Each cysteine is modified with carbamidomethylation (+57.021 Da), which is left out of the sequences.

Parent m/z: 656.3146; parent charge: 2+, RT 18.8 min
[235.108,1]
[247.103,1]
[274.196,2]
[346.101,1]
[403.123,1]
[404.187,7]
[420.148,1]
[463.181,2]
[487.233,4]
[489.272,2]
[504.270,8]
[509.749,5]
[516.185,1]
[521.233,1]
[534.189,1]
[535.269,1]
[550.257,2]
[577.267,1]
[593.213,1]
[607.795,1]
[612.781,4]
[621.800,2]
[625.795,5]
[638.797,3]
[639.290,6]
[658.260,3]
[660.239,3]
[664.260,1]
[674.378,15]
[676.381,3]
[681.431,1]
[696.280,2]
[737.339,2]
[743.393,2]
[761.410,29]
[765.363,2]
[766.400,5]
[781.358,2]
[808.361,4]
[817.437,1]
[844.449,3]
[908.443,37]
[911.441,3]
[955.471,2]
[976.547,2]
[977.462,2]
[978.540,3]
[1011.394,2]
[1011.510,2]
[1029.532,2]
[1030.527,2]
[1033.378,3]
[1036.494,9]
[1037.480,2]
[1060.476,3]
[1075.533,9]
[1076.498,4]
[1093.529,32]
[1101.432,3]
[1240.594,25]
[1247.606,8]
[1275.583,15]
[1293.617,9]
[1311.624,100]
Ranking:
1. AFGQM(+15.99)SGLTEVR [very strong]
Monoisotopic mass: 1310.6289 Da; Share of listed intensity explained: 69%; Cleavages seen: 7 of 11; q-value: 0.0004; From protein: Flavodoxin-like domain-containing protein (PDIGIT_LOCUS4620, A0A9W4U8N4); Location: 177-188; Measured neutral mass: 1310.615 Da; Residues the ladder does not order: G7-L8, T9-R12
Assigned peaks:
[235.108,1] [n/a]
[247.103,1] [n/a]
[274.196,2] [n/a]
[346.101,1] [n/a]
[403.123,1] [n/a]
[404.187,7] [b(4)]
[420.148,1] [internal GQM(+15.99)S]
[463.181,2] [n/a]
[487.233,4] [n/a]
[489.272,2] [n/a]
[504.270,8] [y(4)]
[509.749,5] [y(9)-H2O++]
[516.185,1] [n/a]
[521.233,1] [n/a]
[534.189,1] [b(5)-NH3]
[535.269,1] [n/a]
[550.257,2] [n/a]
[577.267,1] [n/a]
[593.213,1] [n/a]
[607.795,1] [n/a]
[612.781,4] [n/a]
[621.800,2] [n/a]
[625.795,5] [n/a]
[638.797,3] [n/a]
[639.290,6] [n/a]
[658.260,3] [n/a]
[660.239,3] [n/a]
[664.260,1] [n/a]
[674.378,15] [y(6)]
[676.381,3] [n/a]
[681.431,1] [n/a]
[696.280,2] [n/a]
[737.339,2] [n/a]
[743.393,2] [y(7)-H2O]
[761.410,29] [y(7)]
[765.363,2] [n/a]
[766.400,5] [n/a]
[781.358,2] [n/a]
[808.361,4] [b(8)]
[817.437,1] [n/a]
[844.449,3] [y(8)-CH4SO]
[908.443,37] [y(8)]
[911.441,3] [n/a]
[955.471,2] [n/a]
[976.547,2] [n/a]
[977.462,2] [n/a]
[978.540,3] [n/a]
[1011.394,2] [n/a]
[1011.510,2] [n/a]
[1029.532,2] [n/a]
[1030.527,2] [n/a]
[1033.378,3] [n/a]
[1036.494,9] [y(9)]
[1037.480,2] [n/a]
[1060.476,3] [n/a]
[1075.533,9] [y(10)-H2O]
[1076.498,4] [y(10)-NH3]
[1093.529,32] [y(10)]
[1101.432,3] [n/a]
[1240.594,25] [y(11)]
[1247.606,8] [n/a]
[1275.583,15] [n/a]
[1293.617,9] [n/a]
[1311.624,100] [p]

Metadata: Sample species: Periconia digitata. Sample conditions: strain: Y3 (CNCM I-4278); material: mycelium. Proteolysis: trypsin. Instrument used: timsTOF Pro.